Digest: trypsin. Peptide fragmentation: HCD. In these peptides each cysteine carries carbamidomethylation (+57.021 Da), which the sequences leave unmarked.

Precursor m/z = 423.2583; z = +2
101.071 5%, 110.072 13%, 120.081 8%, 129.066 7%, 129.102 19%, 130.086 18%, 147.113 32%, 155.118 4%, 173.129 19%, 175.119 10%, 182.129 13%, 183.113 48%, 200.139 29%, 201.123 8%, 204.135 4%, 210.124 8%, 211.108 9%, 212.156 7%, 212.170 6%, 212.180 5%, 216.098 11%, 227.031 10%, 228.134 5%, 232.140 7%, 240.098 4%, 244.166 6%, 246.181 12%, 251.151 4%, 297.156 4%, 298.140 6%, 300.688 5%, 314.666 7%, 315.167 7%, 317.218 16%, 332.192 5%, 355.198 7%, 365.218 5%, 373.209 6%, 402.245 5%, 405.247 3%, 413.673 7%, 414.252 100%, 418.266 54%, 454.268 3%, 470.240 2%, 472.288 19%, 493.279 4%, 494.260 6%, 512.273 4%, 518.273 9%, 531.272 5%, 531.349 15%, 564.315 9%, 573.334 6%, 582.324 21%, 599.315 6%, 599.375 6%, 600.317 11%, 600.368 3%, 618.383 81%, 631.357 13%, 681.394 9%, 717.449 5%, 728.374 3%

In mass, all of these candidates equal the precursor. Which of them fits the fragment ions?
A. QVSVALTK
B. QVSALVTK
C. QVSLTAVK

The answer is C. Match counts for b and y ions: 6 for A, 6 for B and 9 for C.

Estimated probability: 99%
Explained peaks:
ion	m/z
a1	101.071
y1-H2O	129.102
y1-NH3	130.086
y1	147.113
a2	200.139
y4-NH3++	201.123
b2-H2O	210.124
b2-NH3	211.108
b2	228.134
y2	246.181
b3-H2O	297.156
b3-NH3	298.140
y6-H2O++	300.688
b3	315.167
y3	317.218
SLTA internal	373.209
precursor-H2O++	414.252
y4	418.266
b5-NH3	512.273
y5	531.349
b6-H2O	582.324
y6-H2O	600.368
y6	618.383
b7-H2O	681.394
y7	717.449